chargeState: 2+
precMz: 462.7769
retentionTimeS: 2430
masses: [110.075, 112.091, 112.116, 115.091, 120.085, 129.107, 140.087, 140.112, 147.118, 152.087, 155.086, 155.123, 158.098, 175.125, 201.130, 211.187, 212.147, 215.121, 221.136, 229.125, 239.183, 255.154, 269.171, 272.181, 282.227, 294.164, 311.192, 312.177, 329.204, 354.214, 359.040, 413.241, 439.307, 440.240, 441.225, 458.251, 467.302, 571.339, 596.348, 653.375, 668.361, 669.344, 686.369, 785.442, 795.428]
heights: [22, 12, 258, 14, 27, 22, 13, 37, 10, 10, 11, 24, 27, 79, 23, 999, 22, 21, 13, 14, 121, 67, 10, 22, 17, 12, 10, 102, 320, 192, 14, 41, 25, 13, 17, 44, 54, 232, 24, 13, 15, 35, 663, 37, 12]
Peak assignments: none
Potential peptides:
* [Acetyl]-PVDLLGIR (prob. 60%)
Precursor neutral mass: 923.539 Da

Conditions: The sample material stems from Homo sapiens. Proteolysis: trypsin. MS2 fragmentation method: HCD.